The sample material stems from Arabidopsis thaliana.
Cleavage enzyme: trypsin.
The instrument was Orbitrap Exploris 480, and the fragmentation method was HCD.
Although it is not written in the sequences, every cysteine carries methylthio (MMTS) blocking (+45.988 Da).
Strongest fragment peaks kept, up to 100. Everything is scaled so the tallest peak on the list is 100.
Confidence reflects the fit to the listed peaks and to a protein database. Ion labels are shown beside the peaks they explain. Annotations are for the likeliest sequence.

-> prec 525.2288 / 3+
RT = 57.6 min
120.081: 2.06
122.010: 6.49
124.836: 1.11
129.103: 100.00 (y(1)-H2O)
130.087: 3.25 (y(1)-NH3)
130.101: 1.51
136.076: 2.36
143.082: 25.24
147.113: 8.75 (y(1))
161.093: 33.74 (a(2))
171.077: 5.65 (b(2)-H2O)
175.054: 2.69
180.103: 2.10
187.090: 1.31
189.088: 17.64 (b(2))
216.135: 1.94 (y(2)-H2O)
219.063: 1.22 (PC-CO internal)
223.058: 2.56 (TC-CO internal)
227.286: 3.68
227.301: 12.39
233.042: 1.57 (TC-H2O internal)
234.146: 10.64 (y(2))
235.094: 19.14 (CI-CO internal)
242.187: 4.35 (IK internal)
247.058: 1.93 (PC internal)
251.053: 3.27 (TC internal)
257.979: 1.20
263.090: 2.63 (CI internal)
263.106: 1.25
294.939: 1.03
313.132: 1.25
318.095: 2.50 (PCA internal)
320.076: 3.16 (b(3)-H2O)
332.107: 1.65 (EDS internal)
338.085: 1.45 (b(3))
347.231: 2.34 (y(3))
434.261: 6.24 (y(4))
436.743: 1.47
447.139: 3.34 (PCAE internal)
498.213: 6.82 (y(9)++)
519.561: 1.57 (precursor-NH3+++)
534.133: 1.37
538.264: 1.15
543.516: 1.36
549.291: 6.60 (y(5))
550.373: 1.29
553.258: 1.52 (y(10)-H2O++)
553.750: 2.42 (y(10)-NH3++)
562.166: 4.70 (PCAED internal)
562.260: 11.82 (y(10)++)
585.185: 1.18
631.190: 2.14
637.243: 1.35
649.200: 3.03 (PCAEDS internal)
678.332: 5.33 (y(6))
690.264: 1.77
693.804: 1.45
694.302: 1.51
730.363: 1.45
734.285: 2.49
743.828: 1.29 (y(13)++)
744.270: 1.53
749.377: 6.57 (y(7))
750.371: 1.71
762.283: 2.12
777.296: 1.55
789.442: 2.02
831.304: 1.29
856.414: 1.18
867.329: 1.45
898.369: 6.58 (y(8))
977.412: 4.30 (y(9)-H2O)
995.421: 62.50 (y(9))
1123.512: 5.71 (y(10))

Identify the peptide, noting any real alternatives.
STCIKPCAEDSLSK 99%

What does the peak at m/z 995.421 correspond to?
m/z 995.421 is due to y(9), that is, the last 9 residues (PCAEDSLSK), charge 1+.

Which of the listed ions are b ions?
b2 and b3.